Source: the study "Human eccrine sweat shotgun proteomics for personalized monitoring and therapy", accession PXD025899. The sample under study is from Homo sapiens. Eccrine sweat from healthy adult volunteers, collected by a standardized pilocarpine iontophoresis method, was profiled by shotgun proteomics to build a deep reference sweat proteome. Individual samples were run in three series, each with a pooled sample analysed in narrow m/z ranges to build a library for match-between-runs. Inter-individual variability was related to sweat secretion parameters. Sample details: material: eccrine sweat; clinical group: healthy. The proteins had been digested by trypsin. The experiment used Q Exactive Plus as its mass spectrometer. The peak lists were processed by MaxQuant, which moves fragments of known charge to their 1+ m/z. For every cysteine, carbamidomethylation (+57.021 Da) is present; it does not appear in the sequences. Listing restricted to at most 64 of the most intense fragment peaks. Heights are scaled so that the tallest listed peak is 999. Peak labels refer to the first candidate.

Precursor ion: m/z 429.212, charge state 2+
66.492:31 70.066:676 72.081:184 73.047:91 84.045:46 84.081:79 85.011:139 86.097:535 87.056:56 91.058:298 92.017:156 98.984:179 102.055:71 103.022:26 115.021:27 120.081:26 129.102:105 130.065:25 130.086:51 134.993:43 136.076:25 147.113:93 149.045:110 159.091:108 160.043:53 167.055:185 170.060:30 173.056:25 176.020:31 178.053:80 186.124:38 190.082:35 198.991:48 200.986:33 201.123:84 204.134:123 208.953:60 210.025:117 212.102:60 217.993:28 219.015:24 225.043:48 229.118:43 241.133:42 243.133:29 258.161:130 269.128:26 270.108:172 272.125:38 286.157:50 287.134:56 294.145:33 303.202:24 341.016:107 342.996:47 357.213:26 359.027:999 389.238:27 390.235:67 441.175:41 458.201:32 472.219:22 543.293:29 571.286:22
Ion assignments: y2 190.082, y3 287.134, b2 286.157, b4 458.201, b5 571.286, y2-NH3 173.056, y3-NH3 270.108, a2 258.161, a5 543.293, int. VGD 272.125, imm P 70.066, imm V 72.081, imm L/I 86.097, imm N 87.056, imm W 159.091
Peptide call: WVGDLPNG - 50%